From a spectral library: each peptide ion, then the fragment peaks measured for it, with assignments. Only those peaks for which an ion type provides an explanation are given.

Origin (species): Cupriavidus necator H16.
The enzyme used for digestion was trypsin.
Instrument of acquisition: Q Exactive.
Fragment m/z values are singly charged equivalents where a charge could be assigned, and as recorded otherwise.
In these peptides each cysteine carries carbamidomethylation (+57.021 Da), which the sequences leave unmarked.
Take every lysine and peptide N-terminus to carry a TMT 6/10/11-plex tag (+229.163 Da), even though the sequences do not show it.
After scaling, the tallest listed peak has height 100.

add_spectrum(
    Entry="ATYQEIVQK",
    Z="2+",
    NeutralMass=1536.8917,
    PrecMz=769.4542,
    mz=np.array([101.072, 136.076, 230.171, 258.110, 273.213, 292.130, 301.208, 374.262, 376.277, 402.256, 421.173, 487.311, 504.335, 522.221, 537.325, 547.310, 565.319, 603.404, 665.382, 693.378, 716.487, 760.449, 794.426, 822.420, 845.530, 907.509, 935.504, 956.561, 973.588, 1034.573, 1136.651, 1162.630, 1237.700, 1537.902]),
    int=np.array([1, 1, 37, 1, 8, 1, 15, 3, 13, 10, 1, 2, 13, 1, 3, 1, 7, 13, 2, 8, 7, 3, 4, 19, 6, 3, 13, 2, 4, 9, 4, 4, 6, 100]),
    ion=["Q immonium", "Y immonium", "intact tag", "internal-QE", "a1", "internal-YQ", "b1", "a2", "y1", "b2", "internal-YQE", "y2-NH3", "y2", "internal-TYQE", "a3", "b3-H2O", "b3", "y3", "a4", "b4", "y4", "prec-H2O++", "a5", "b5", "y5", "a6", "b6", "y6-NH3", "y6", "b7", "y7", "b8", "y8", "prec"]
)
ID confidence: 0.99

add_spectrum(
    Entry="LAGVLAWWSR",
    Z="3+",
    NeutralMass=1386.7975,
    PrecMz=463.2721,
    mz=np.array([112.088, 158.093, 159.093, 175.120, 230.172, 245.126, 262.152, 343.256, 414.293, 431.206, 448.233, 471.315, 542.388, 570.384, 634.312, 683.468, 705.350]),
    int=np.array([6, 10, 66, 34, 50, 7, 19, 19, 18, 7, 44, 100, 36, 71, 36, 20, 35]),
    ion=["R-NH3 immonium", "y1-NH3", "W immonium", "y1", "intact tag", "y2-NH3", "y2", "b1", "b2", "y3-NH3", "y3", "b3", "a4", "b4", "y4", "b5", "y5"]
)
ID confidence: 0.99

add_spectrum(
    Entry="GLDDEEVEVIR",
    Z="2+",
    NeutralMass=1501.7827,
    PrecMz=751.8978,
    mz=np.array([102.056, 112.088, 158.093, 175.120, 185.166, 201.124, 213.161, 229.119, 230.171, 259.198, 271.178, 287.196, 358.161, 370.246, 372.282, 374.120, 387.273, 400.277, 515.305, 615.384, 630.331, 731.379, 744.427, 759.373, 860.421, 873.469, 888.416, 959.490, 987.485, 988.495, 1088.534, 1103.524, 1116.528, 1215.599, 1502.793]),
    int=np.array([5, 2, 3, 26, 2, 1, 1, 4, 14, 2, 6, 8, 1, 1, 3, 1, 8, 3, 11, 7, 12, 1, 4, 9, 3, 12, 21, 1, 7, 13, 2, 4, 17, 7, 100]),
    ion=["E immonium", "R-NH3 immonium", "y1-NH3", "y1", "internal-VI-CO", "internal-LD-CO", "internal-VI", "internal-LD", "intact tag", "a1", "y2-NH3", "b1", "internal-EEV", "y3-NH3", "a2", "internal-DEE", "y3", "b2", "b3", "y5", "b4", "a5", "y6", "b5", "a6", "y7", "b6", "a7", "b7", "y8", "a8", "y9", "b8", "b9", "prec"]
)
ID confidence: 0.99